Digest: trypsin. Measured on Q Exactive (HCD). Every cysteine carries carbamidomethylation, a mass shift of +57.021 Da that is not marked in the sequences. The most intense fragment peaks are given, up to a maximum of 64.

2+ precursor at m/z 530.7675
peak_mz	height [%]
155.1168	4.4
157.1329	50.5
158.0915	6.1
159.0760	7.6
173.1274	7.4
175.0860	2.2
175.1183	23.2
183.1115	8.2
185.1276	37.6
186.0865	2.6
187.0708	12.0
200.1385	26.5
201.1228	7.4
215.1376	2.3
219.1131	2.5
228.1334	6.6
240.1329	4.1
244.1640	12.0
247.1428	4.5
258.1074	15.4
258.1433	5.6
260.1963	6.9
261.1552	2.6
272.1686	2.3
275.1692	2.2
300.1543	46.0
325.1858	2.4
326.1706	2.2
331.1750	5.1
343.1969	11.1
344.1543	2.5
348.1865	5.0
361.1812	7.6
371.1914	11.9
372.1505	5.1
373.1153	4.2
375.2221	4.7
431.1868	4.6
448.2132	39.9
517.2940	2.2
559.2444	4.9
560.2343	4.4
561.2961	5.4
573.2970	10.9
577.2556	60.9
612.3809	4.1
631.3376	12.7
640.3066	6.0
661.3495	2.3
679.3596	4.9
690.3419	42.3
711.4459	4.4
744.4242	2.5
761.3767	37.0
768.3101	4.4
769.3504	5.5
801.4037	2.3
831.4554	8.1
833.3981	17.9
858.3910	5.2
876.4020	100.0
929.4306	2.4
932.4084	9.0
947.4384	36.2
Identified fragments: y1 175.1183, y3 361.1812, y4 448.2132, y5 577.2556, y6 690.3419, y7 761.3767, y8 876.4020, y9 947.4384, b2 185.1276, b3 300.1543, b4 371.1914, y1-NH3 158.0915, y3-NH3 344.1543, y4-NH3 431.1868, y5-H2O 559.2444, y5-NH3 560.2343, y8-H2O 858.3910, y9-H2O 929.4306, a2 157.1329, a4 343.1969, int. AD-CO 159.0760, int. AD 187.0708, int. ADA 258.1074
Top candidate: LADALESGER - secure, 99%
Modified residues: none; Elemental formula: C43H73N13O18; Share of listed intensity explained: 70%; Bonds covered: 8 of 9; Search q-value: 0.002; Precursor neutral mass: 1059.520 Da